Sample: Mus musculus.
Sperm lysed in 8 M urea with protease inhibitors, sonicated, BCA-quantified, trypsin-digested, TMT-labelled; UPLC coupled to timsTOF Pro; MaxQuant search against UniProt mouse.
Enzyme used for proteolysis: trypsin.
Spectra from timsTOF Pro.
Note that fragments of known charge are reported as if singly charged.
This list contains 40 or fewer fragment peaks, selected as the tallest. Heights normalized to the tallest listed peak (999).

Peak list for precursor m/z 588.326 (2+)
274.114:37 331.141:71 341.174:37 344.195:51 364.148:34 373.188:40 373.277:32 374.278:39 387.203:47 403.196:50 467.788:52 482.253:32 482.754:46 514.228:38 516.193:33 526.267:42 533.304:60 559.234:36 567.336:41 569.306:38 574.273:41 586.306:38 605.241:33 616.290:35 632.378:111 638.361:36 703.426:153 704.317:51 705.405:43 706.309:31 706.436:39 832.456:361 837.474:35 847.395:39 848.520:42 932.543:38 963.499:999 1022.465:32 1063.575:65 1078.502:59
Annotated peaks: y3 +ILK at 373.277, y4 +C(+57.02) at 533.304, y5 +V at 632.378, y6 +A at 703.426, y7 +E at 832.456, y8 +M at 963.499, y8 2+ at 482.253, b3 +LVM at 344.195, b5-H2O at 526.267, internal AVC(+57.02) at 331.141, internal VC(+57.02)I at 373.188, internal C(+57.02)IL at 387.203
Candidates, best first:
* LVMEAVC(+57.02)ILK [secure]
Calculated monoisotopic mass: 1174.6454 Da
Intensity explained: 64%
Cleavages seen: 6 of 9
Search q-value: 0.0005
Measured neutral mass: 1174.637 Da